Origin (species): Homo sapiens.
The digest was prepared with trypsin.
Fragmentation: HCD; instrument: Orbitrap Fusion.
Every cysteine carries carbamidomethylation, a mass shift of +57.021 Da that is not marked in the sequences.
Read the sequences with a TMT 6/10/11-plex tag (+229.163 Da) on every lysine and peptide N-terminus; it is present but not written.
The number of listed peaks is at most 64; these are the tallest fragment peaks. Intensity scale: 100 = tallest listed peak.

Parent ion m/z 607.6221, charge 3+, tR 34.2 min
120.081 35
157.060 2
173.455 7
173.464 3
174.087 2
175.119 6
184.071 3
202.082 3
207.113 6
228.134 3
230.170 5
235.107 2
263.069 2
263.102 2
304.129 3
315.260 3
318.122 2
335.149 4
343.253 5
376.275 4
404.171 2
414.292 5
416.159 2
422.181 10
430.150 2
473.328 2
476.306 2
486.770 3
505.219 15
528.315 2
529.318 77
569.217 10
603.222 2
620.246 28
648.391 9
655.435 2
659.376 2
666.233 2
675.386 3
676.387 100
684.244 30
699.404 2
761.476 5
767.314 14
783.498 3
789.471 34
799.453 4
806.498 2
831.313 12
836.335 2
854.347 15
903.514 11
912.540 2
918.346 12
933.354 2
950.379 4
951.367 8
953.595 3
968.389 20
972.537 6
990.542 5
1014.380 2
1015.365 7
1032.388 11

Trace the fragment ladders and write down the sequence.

The precursor at m/z 607.6221 with charge 3+ has a neutral mass of 1819.844 Da.

Starting from water plus a proton (19.018), the y series reads from the C-terminus:
y1 175.119: +156.101 = R
y2 335.149: +160.030 = C(+57.02)
y3 422.181: +87.032 = S
y4 569.217: +147.036 = M(+15.99)
y5 684.244: +115.027 = D
y6 831.313: +147.069 = F
y7 918.346: +87.033 = S
y8 1032.388: +114.042 = N
Subtract the last y ion from the whole peptide (MH+): 788.46 = a gap that this step does not resolve

b series from the N-terminal end, starting value H+ (1.007):
b1 343.253: +342.246 = L/I with the terminal +229.16
b2 414.292: +71.039 = A
b3 529.318: +115.026 = D
b4 676.387: +147.069 = F
b5 789.471: +113.084 = L/I
b6 903.514: +114.043 = N
b7 990.542: +87.028 = S

Sequence matched: IADFLNSFDM(ox)SCR (theoretical mass 1819.844 Da). The masses do not tell L from I, so that choice is not read from the ladders.

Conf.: firm, 99%
Fragment matches: 120.081: immonium F, 174.087: internal-NS-CO, 175.119: y1, 184.071: internal-NS-H2O, 202.082: internal-NS, 207.113: internal-SF-CO, 228.134: internal-LN, 230.170: cleaved tag, 235.107: internal-SF, 263.069: internal-DM(ox), 263.102: internal-DF, 315.260: a1, 318.122: y2-NH3, 335.149: y2, 343.253: b1, 404.171: y3-H2O, 414.292: b2, 416.159: y6^2+, 422.181: y3, 505.219: y4-CH4SO, 529.318: b3, 569.217: y4, 620.246: y5-CH4SO, 648.391: a4, 666.233: y5-H2O, 676.387: b4, 684.244: y5, 761.476: a5, 767.314: y6-CH4SO, 789.471: b5, 831.313: y6, 854.347: y7-CH4SO, 903.514: b6, 918.346: y7, 968.389: y8-CH4SO, 972.537: b7-H2O, 990.542: b7, 1014.380: y8-H2O, 1015.365: y8-NH3, 1032.388: y8